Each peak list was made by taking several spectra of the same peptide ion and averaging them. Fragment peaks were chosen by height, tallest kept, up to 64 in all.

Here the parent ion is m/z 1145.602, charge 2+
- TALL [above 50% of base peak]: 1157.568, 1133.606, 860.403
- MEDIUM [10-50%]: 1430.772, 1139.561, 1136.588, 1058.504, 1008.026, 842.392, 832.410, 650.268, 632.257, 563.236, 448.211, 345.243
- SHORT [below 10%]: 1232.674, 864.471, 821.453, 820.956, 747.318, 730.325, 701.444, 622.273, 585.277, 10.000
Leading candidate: FQATDSPLPTVPGYDLSGVVVK - 90%
Chemical formula: C105H164N24O33 | Theoretical neutral mass: 2289.1893 Da
Interpreted peaks: {"y3": 345.243, "b4": 448.211, "b5": 563.236, "a6": 622.273, "b6-H2O": 632.257, "b6": 650.268, "y7": 701.444, "b7": 747.318, "y16^2": 820.956, "y16^2 M+1": 821.453, "a8": 832.410, "b8-H2O": 842.392, "b8": 860.403, "y17^2": 864.471, "y20^2": 1008.026, "b10": 1058.504, "y11": 1133.606, "precursor-H2O^2": 1136.588, "b11-H2O": 1139.561, "b11": 1157.568, "y12": 1232.674, "y14": 1430.772}

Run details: Species of origin: Zea mays. How were the ions fragmented? By CID.